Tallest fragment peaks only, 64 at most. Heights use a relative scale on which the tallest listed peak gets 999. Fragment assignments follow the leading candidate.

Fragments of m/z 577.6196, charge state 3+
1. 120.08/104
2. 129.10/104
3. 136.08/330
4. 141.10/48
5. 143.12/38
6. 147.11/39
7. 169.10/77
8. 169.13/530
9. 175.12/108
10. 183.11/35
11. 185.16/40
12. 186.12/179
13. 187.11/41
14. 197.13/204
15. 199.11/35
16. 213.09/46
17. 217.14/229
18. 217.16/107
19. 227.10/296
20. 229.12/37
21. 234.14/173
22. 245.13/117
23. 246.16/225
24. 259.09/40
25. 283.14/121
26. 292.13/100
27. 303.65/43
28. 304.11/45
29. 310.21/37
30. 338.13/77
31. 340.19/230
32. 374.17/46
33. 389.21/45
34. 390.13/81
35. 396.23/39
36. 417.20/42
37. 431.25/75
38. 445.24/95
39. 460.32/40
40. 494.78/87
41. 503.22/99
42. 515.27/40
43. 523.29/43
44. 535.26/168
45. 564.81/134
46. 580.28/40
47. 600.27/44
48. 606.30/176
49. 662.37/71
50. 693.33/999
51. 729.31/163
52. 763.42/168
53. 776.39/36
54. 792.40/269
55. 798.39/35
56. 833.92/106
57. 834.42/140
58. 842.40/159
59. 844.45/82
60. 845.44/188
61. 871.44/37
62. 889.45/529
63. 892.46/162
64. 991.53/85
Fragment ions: 175.12 is y1, 217.14 is a2, 245.13 is b2, 303.65 is y5^2, 310.21 is LPV internal, 340.19 is PEL internal, 374.17 is b3, 390.13 is MEE internal, 417.20 is y3-NH3, 503.22 is b4, 535.26 is y4, 600.27 is b5, 606.30 is y5, 693.33 is y6, 729.31 is b6, 792.40 is y7, 842.40 is b7, 871.44 is y8-H2O, 889.45 is y8
Best match: IMEEPELPVSATC[Carbamidomethyl]VR (99%)
Precursor error: -0.5 ppm
Matched intensity: 43%
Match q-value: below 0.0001

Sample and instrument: Source organism: Streptococcus mutans serotype C. The sample: material: cytoplasmic membrane; medium: Terleckyj defined medium; genotype: sfp deletion. Enzyme used for proteolysis: trypsin. Recorded on Q Exactive HF.